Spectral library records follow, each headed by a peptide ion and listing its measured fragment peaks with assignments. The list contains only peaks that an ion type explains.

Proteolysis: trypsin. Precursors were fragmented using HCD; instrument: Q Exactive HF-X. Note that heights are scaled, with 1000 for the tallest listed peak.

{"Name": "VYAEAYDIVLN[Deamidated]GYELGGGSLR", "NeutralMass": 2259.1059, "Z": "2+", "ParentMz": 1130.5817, "mz_values": [136.078, 175.121, 201.090, 201.127, 229.122, 235.111, 235.147, 263.142, 272.128, 334.180, 350.141, 463.224, 479.185, 506.269, 534.264, 546.307, 659.397, 697.326, 788.440, 812.355, 925.445, 951.500, 1008.523, 1024.514, 1123.553, 1236.640, 1335.710, 1448.786, 1563.823], "intensity_values": [273, 164, 134, 80, 69, 129, 203, 289, 201, 246, 107, 224, 74, 96, 252, 281, 214, 109, 159, 264, 246, 222, 601, 131, 1000, 993, 713, 209, 291], "ion": ["imm(Y)", "y1", "internal AE", "internal SL", "internal DI", "internal YA", "a2", "b2", "internal AEA", "b3", "internal AYD", "b4", "internal EAYD", "a5", "b5", "y6", "y7", "b6", "y8", "b7", "b8", "y9", "y10", "b9", "y11", "y12", "y13", "y14", "y15"]}
Match confidence: confident

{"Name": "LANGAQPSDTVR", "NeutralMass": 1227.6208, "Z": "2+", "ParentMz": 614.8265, "mz_values": [101.073, 157.136, 175.121, 185.131, 243.112, 299.175, 314.151, 356.197, 375.239, 392.708, 410.209, 538.272, 674.356, 784.398, 785.391, 802.417, 873.452, 930.476, 1044.524], "intensity_values": [75, 117, 230, 129, 172, 52, 40, 69, 80, 41, 53, 37, 1000, 43, 111, 229, 90, 174, 117], "ion": ["imm(Q)", "a2", "y1", "b2", "internal ANG", "b3", "internal ANGA", "b4", "y3", "y7-H2O++", "b5-NH3", "b6-NH3", "y6", "y7-H2O", "y7-NH3", "y7", "y8", "y9", "y10"]}
Match confidence: confident